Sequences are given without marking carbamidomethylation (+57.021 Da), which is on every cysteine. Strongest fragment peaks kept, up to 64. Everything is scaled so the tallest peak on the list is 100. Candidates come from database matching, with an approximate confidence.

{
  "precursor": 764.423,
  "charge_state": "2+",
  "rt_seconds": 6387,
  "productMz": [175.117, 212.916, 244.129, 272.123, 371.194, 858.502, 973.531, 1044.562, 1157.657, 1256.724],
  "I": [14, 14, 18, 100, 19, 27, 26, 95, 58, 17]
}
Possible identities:
  DGVVLADGLAIESLR	90%
PTMs: none | Elemental formula: C66H114N18O23 | Theoretical neutral mass: 1526.8304 Da | Share of listed intensity explained: 96% | Backbone bonds with an ion: 6 of 14 | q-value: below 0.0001 | Observed mass: 1526.831 Da
Explained peaks:
y1: 175.117
a3: 244.129
b3: 272.123
b4: 371.194
y8: 858.502
y9: 973.531
y10: 1044.562
y11: 1157.657
y12: 1256.724

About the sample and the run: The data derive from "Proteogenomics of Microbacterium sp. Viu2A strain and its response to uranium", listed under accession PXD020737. Species of origin: Microbacterium sp. Shotgun proteomics of the bacterium Microbacterium sp. Viu2A exposed to 10 µM uranyl nitrate versus an unexposed control. Cells were sampled 30 min, 4 h and 24 h after exposure, and proteins were identified against a database derived from the strain's complete genome. Experimental condition: strain: Viu2A. The protease here was trypsin. Acquisition instrument: Q Exactive HF.